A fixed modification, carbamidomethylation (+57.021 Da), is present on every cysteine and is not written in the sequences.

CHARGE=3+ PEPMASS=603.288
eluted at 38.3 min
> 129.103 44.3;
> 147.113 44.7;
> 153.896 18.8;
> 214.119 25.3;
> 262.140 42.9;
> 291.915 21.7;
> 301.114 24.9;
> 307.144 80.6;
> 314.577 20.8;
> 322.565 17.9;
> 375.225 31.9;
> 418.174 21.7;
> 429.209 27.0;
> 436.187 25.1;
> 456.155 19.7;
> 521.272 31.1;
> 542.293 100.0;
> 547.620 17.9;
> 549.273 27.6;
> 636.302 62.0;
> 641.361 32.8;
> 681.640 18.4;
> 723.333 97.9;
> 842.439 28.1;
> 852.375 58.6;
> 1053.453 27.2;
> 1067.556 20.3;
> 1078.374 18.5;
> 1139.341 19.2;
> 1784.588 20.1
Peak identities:
mz,ion
147.113,y(1)
307.144,y(2)
436.187,y(3)
549.273,y(4)
636.302,y(5)
723.333,y(6)
852.375,y(7)
1053.453,y(9)
429.209,b(4)
542.293,b(5)
641.361,b(6)
842.439,b(8)
129.103,y(1)-H2O
418.174,y(3)-H2O
214.119,int. VN
301.114,int. NDA
Rank 1: KNDAIVNSNESSLECK (prob. 99%)
PTMs: only the fixed ones
Monoisotopic mass: 1806.8418 Da
Share of listed intensity explained: 70%
Bonds covered: 12 of 15
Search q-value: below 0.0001
Neutral mass: 1806.842 Da

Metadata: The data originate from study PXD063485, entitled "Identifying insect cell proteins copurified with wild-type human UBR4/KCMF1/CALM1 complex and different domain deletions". Sample from Trichoplusia ni. Conditions of this sample: strain: High Five cells; material: purified recombinant human UBR4/KCMF1/CALM1 complex with copurified insect proteins; extract: HisTrap affinity and size-exclusion purification. Enzyme: trypsin. These are HCD spectra acquired on Orbitrap Exploris 480.